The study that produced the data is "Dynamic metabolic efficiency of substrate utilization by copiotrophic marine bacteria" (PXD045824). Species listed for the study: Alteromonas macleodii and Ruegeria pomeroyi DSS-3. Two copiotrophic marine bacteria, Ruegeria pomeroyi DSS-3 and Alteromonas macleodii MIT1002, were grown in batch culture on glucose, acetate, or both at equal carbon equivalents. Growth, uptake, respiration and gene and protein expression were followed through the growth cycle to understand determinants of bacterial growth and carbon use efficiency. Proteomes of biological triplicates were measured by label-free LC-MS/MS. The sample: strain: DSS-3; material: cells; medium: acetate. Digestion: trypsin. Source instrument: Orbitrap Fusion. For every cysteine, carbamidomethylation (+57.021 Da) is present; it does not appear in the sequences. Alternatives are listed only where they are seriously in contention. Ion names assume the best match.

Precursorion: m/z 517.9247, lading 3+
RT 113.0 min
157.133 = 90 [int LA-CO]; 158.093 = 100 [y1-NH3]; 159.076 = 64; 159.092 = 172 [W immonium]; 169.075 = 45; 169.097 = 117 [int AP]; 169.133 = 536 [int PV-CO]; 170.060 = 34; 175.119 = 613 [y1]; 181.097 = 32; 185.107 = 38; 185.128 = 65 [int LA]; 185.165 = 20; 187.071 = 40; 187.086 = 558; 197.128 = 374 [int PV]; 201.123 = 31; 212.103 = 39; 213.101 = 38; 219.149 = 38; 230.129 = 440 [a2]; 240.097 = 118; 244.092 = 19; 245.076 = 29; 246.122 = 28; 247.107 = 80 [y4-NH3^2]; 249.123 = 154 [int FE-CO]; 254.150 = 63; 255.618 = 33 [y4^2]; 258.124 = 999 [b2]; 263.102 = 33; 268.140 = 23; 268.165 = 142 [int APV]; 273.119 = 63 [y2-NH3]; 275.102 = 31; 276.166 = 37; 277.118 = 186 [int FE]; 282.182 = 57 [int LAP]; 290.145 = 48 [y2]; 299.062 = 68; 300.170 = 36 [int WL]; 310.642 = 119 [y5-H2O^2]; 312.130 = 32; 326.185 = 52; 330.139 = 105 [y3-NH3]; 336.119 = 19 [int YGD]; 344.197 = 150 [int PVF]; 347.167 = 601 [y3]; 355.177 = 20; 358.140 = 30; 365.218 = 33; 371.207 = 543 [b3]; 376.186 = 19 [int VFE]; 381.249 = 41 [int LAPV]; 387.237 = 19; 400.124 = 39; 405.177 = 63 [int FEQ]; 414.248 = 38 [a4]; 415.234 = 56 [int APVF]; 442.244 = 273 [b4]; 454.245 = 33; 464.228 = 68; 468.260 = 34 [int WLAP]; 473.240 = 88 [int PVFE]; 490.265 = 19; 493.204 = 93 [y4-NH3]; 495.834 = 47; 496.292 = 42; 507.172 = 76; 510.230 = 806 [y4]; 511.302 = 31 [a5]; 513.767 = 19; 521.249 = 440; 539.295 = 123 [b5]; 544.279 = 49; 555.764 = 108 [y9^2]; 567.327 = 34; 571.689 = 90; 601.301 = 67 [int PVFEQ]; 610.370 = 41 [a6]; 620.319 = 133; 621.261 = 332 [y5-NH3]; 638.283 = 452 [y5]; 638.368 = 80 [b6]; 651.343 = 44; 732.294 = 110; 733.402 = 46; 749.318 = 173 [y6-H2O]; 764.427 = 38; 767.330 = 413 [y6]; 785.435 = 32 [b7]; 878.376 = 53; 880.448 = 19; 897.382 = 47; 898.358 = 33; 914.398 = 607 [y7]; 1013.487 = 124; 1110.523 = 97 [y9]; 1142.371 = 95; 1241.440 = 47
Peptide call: AWLAPVFEQYGDR
ID confidence: confident, 99%
Modified residues: none; Error: +0.3 ppm; Matched intensity: 75%; Bond coverage: 11 of 12; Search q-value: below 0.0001; Protein: Isocitrate dehydrogenase [NADP] (icd, Q5LKR6); Organism: Ruegeria pomeroyi; Residues the ladder does not order: A1-W2